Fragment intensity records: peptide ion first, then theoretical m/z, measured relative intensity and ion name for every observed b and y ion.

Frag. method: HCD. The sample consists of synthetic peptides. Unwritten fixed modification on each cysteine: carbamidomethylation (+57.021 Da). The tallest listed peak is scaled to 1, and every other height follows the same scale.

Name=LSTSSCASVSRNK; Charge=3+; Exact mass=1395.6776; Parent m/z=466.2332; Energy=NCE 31
147.113/0.10 (y1) | 201.123/0.22 (b2) | 261.156/0.04 (y2) | 302.182/0.03 (y5 2+) | 381.217/0.04 (y7 2+) | 417.257/0.07 (y3) | 461.232/0.19 (y8 2+) | 504.289/0.27 (y4) |
504.748/0.39 (y9 2+) | 548.264/0.58 (y10 2+) | 568.772/0.02 (b11 2+) | 598.788/0.82 (y11 2+) | 603.357/0.19 (y5) | 642.304/1.00 (y12 2+) | 690.389/0.52 (y6) | 761.426/0.36 (y7) |
921.457/0.17 (y8) | 1008.489/0.16 (y9) | 1095.521/0.08 (y10)

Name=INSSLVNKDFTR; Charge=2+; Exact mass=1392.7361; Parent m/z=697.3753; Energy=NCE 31
175.119/0.12 (y1) | 228.134/0.48 (b2) | 276.167/0.05 (y2) | 315.166/0.14 (b3) | 390.704/0.03 (y6 2+) | 402.198/0.18 (b4) | 423.235/0.41 (y3) | 440.238/0.05 (y7 2+) |
496.780/0.12 (y8 2+) | 515.282/0.06 (b5) | 538.262/0.29 (y4) | 540.296/0.22 (y9 2+) | 583.812/0.63 (y10 2+) | 610.320/0.02 (b11 2+) | 640.833/1.00 (y11 2+) | 666.357/0.24 (y5) |
780.400/0.98 (y6) | 879.468/0.88 (y7) | 971.516/0.12 (b9) | 992.552/0.38 (y8) | 1079.584/0.35 (y9) | 1118.584/0.02 (b10) | 1166.616/0.69 (y10) | 1280.659/0.14 (y11)

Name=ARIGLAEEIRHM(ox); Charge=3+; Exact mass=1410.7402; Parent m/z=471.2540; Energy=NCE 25
166.053/1.00 (y1) | 199.629/0.02 (b4 2+) | 228.146/0.11 (b2) | 230.110/0.08 (y3 2+) | 256.171/0.06 (b5 2+) | 286.652/0.94 (y4 2+) | 291.690/0.22 (b6 2+) | 303.112/0.36 (y2) |
341.230/0.03 (b3) | 351.174/0.59 (y5 2+) | 356.211/0.24 (b7 2+) | 398.251/0.24 (b4) | 415.695/0.55 (y6 2+) | 420.732/0.17 (b8 2+) | 451.213/0.40 (y7 2+) | 459.213/0.51 (y3) |
477.274/0.02 (b9 2+) | 507.755/0.02 (y8 2+) | 511.335/0.72 (b5) | 536.266/0.07 (y9 2+) | 555.325/0.64 (b10 2+) | 572.297/0.45 (y4) | 582.372/0.70 (b6) | 592.808/0.09 (y10 2+) |
623.854/0.91 (b11 2+) | 701.340/0.40 (y5) | 711.415/0.43 (b7) | 830.383/0.24 (y6) | 840.457/0.37 (b8) | 901.420/0.06 (y7) | 953.541/0.02 (b9) | 1109.643/0.02 (b10)

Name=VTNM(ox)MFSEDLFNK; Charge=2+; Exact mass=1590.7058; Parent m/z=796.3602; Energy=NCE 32
147.113/0.29 (y1) | 201.123/0.31 (b2) | 261.156/0.93 (y2) | 315.166/0.38 (b3) | 408.224/0.71 (y3) | 462.202/0.34 (b4) | 521.308/0.45 (y4) | 593.242/0.09 (b5) |
636.335/0.32 (y5) | 639.281/0.07 (y10 2+) | 696.302/0.07 (y11 2+) | 740.311/0.04 (b6) | 746.826/0.04 (y12 2+) | 765.378/0.27 (y6) | 852.410/0.98 (y7) | 956.385/0.01 (b8) |
999.478/1.00 (y8) | 1071.412/0.03 (b9) | 1130.519/0.63 (y9) | 1277.554/0.12 (y10) | 1391.597/0.09 (y11) | 1492.645/0.02 (y12)

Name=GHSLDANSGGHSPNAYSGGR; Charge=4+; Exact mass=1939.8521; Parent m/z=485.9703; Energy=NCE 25
175.119/0.02 (y1) | 188.601/0.07 (y4 2+) | 195.088/0.13 (b2) | 232.140/0.02 (y2) | 255.619/0.01 (b5 2+) | 270.132/0.10 (y5 2+) | 282.120/0.04 (b3) | 289.162/0.26 (y3) |
291.138/0.02 (b6 2+) | 305.651/0.01 (y6 2+) | 348.159/0.02 (b7 2+) | 349.165/0.01 (y10 3+) | 374.164/0.01 (b12 3+) | 376.194/1.00 (y4) | 387.179/0.01 (y12 3+) | 391.675/0.03 (b8 2+) |
395.204/0.02 (b4) | 411.199/0.01 (y8 2+) | 444.529/0.01 (b14 3+) | 454.715/0.01 (y9 2+) | 468.208/0.04 (b15 3+) | 510.231/0.10 (b5) | 517.226/0.01 (b11 2+) | 523.244/0.02 (y10 2+) |
539.257/0.23 (y5) | 551.573/0.01 (b17 3+) | 560.742/0.04 (b12 2+) | 580.266/0.12 (y12 2+) | 581.268/0.16 (b6) | 609.268/0.01 (b13 2+) | 610.294/0.07 (y6) | 623.782/0.18 (y13 2+) |
666.290/0.30 (b14 2+) | 680.803/0.03 (y14 2+) | 695.311/0.07 (b7) | 701.808/0.44 (b15 2+) | 716.322/0.01 (y15 2+) | 724.337/0.01 (y7) | 773.835/0.01 (y16 2+) | 782.343/0.01 (b8) |
783.340/0.02 (b16 2+) | 821.390/0.06 (y8) | 839.364/0.01 (b9) | 896.386/0.01 (b10) | 908.422/0.03 (y9) | 1033.445/0.01 (b11) | 1120.477/0.02 (b12)

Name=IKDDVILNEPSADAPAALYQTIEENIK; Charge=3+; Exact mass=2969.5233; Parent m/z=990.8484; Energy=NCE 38
147.113/0.43 (y1) | 242.186/0.20 (b2) | 260.197/0.30 (y2) | 357.213/0.40 (b3) | 374.240/0.73 (y3) | 472.240/0.40 (b4) | 503.282/0.86 (y4) | 571.309/0.88 (b5) |
632.325/0.93 (y5) | 684.393/0.87 (b6) | 705.859/0.07 (b13 2+) | 741.378/0.04 (b14 2+) | 745.398/0.67 (y13 2+) | 745.409/0.67 (y6) | 797.477/0.38 (b7) | 846.457/1.00 (y7) |
911.520/0.22 (b8) | 974.515/0.49 (y8) | 1040.562/0.44 (b9) | 1087.534/0.04 (y20 2+) | 1137.579/0.84 (y9) | 1250.663/0.33 (y10) | 1321.700/0.26 (y11) | 1392.737/0.14 (y12) |
1410.711/0.10 (b13) | 1481.748/0.17 (b14) | 1489.790/0.34 (y13)

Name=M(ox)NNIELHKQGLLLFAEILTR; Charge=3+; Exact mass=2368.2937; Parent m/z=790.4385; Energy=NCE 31
175.119/0.11 (y1) | 262.086/0.27 (b2) | 276.167/0.07 (y2) | 376.129/0.23 (b3) | 389.251/0.07 (y3) | 489.213/0.20 (b4) | 502.335/0.19 (y4) | 562.779/0.10 (b9 2+) |
591.290/0.04 (b10 2+) | 631.377/0.28 (y5) | 647.832/0.13 (b11 2+) | 702.414/0.60 (y6) | 704.374/0.17 (b12 2+) | 751.459/0.13 (y13 2+) | 760.916/0.13 (b13 2+) | 819.988/0.17 (y14 2+) |
834.451/0.08 (b14 2+) | 849.483/1.00 (y7) | 868.398/0.06 (b7) | 876.530/0.07 (y15 2+) | 941.051/0.21 (y16 2+) | 962.567/0.71 (y8) | 996.493/0.06 (b8) | 997.594/0.12 (y17 2+) |
1054.615/0.14 (y18 2+) | 1075.651/0.31 (y9) | 1111.636/0.07 (y19 2+) | 1188.735/0.07 (y10) | 1245.757/0.17 (y11) | 1373.815/0.13 (y12)

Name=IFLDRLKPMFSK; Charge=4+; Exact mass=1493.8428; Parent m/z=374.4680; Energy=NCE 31
147.113/0.36 (y1) | 234.145/0.63 (y2) | 261.160/0.19 (b2) | 305.157/0.67 (y5 2+) | 336.200/0.05 (y8 3+) | 369.204/0.03 (y6 2+) | 374.244/0.06 (b3) | 374.543/0.02 (y9 3+) |
379.732/0.01 (b6 2+) | 381.213/0.74 (y3) | 412.237/0.25 (y10 3+) | 461.260/0.25 (y11 3+) | 489.271/0.01 (b4) | 503.797/0.23 (y8 2+) | 512.254/0.45 (y4) | 561.310/0.64 (y9 2+) |
609.307/1.00 (y5) | 617.852/0.80 (y10 2+) | 645.372/0.13 (b5) | 737.401/0.03 (y6) | 850.486/0.02 (y7)

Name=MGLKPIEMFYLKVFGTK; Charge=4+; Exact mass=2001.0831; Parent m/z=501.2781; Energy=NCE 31
147.113/0.28 (y1) | 248.160/0.08 (y2) | 305.182/0.13 (y3) | 396.753/0.11 (y7 2+) | 452.250/0.31 (y4) | 478.284/0.20 (y8 2+) | 524.955/0.09 (y13 3+) | 551.319/0.35 (y5) |
551.818/0.17 (y9 2+) | 567.653/0.29 (y14 3+) | 617.339/0.21 (y10 2+) | 624.355/0.56 (y16 3+) | 679.414/0.37 (y6) | 681.860/0.25 (y11 2+) | 738.402/0.08 (y12 2+) | 769.428/0.15 (b7) |
786.928/1.00 (y13 2+) | 792.498/0.27 (y7) | 850.976/0.12 (y14 2+) | 955.561/0.24 (y8) | 1102.630/0.17 (y9) | 1362.713/0.18 (y11) | 1475.797/0.07 (y12)

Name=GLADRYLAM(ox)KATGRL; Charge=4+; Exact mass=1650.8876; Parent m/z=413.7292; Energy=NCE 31
132.102/0.03 (y1) | 171.113/0.18 (b2) | 242.150/0.01 (b3) | 259.158/0.01 (y5 2+) | 288.203/0.01 (y2) | 323.206/0.12 (y6 2+) | 345.224/0.09 (y3) | 396.723/0.07 (y7 2+) |
432.242/0.09 (y8 2+) | 432.580/0.04 (y11 3+) | 446.272/0.51 (y4) | 470.922/0.10 (y12 3+) | 488.784/0.03 (y9 2+) | 494.601/1.00 (y13 3+) | 513.278/0.01 (b5) | 517.309/0.85 (y5) |
570.316/0.02 (y10 2+) | 645.404/0.24 (y6) | 648.366/0.01 (y11 2+) | 676.341/0.02 (b6) | 792.440/0.03 (y7)